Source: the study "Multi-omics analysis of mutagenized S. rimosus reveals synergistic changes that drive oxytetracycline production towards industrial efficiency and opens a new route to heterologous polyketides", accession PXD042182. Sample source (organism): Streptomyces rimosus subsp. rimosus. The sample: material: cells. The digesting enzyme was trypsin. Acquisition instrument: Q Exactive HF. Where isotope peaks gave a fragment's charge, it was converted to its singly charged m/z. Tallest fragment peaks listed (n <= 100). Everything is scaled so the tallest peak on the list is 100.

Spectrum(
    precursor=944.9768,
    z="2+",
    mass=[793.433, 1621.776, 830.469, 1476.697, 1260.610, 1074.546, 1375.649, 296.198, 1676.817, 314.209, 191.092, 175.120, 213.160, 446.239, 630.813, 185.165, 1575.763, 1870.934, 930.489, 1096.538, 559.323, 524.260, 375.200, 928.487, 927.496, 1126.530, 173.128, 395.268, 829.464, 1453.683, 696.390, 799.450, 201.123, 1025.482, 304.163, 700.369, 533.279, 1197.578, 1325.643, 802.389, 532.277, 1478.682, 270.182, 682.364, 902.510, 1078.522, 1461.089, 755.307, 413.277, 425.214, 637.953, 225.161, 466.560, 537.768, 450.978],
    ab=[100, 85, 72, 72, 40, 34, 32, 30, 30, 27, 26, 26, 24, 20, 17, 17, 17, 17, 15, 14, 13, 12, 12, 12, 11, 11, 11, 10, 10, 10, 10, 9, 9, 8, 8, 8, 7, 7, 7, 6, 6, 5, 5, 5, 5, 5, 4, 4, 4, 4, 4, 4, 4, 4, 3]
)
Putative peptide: LVTVTDGEGSHPHLAAER (0.99)
Mods: none; Mass error: -2.6 ppm; Cleavages seen: 14 of 17; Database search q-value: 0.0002; Species: Streptomyces rimosus; Stretches of unproven order: L1-V2, G7-E8, G9-S10
Fragment ions:
y1 175.12
y2 304.16
y3 375.20
y4 446.24
y5 559.32
y6 696.39
y7 793.43
y8 930.49
y10 1074.55
y10(2+) 537.77
y12 1260.61
y12(2+) 630.81
y13 1375.65
y14 1476.70
y15 1575.76
y16 1676.82
b2 213.16
b3 314.21
b4 413.28
b11 1096.54
b3-H2O 296.20
b4-H2O 395.27
b11-H2O 1078.52
a2 185.17
int. VT-CO 173.13
int. VT 201.12